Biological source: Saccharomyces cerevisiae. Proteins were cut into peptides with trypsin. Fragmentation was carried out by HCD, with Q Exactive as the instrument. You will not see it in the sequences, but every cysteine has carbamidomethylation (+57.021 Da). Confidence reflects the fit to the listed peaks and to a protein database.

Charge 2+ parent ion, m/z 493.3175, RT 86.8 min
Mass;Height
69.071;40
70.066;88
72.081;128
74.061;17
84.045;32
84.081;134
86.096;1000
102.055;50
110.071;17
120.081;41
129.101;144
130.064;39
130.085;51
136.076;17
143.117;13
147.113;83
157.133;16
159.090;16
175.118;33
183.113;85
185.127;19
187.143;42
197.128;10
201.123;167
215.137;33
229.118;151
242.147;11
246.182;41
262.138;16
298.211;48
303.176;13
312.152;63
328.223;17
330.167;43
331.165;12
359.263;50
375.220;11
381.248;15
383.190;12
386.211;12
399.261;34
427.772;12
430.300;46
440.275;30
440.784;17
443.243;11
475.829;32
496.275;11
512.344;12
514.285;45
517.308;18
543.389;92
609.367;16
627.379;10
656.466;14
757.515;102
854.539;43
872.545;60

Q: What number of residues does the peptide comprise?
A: A total of 9 residues.

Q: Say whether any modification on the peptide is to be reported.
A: No modifications to list.

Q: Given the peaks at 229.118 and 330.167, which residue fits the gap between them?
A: It works out to 101.049, which fits threonine (T) (residue mass 101.048).

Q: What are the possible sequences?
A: IDTILALVK, probability 0.99

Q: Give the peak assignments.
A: 72.081 imm. V, 74.061 imm. T, 84.081 imm. K-NH3, 86.096 imm. L/I, 129.101 y(1)-H2O, 130.085 y(1)-NH3, 147.113 y(1), 157.133 internal LA-CO, 185.127 internal LA, 187.143 internal TI-CO, 197.128 internal TI-H2O, 201.123 a(2), 215.137 internal TI, 229.118 b(2), 246.182 y(2), 298.211 internal ILA, 312.152 b(3)-H2O, 328.223 internal TIL, 330.167 b(3), 359.263 y(3), 399.261 internal TILA, 427.772 y(8)-H2O^2, 430.300 y(4), 443.243 b(4), 543.389 y(5), 609.367 b(6)-H2O, 627.379 b(6), 656.466 y(6), 757.515 y(7), 854.539 y(8)-H2O, 872.545 y(8)